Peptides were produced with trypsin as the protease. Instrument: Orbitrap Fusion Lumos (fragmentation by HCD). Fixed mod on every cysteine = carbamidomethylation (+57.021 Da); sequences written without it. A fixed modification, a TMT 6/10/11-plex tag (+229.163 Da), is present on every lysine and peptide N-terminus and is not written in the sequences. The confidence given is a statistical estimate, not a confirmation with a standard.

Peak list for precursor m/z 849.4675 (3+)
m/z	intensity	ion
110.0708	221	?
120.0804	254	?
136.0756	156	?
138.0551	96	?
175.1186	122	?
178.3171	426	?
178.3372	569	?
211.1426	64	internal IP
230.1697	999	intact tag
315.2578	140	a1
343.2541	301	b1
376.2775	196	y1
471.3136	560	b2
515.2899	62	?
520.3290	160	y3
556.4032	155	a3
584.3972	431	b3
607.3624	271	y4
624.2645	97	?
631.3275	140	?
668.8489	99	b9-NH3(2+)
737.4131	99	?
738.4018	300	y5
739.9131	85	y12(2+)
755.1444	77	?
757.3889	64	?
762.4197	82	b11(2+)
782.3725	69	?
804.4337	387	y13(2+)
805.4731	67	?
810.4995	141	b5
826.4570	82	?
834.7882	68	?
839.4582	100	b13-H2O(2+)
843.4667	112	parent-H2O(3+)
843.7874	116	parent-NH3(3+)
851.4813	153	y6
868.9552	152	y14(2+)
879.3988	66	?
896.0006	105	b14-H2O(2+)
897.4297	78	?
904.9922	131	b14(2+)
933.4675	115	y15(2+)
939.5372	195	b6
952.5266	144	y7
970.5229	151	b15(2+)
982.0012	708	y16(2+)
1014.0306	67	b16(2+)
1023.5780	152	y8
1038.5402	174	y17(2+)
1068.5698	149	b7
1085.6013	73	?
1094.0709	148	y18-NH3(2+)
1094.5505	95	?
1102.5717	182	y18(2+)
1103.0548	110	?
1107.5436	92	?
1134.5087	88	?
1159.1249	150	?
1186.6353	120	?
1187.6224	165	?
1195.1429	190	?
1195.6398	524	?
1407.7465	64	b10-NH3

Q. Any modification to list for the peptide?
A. None.

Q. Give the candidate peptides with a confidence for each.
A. LQIPEEEREAVATIMSGSK (firm)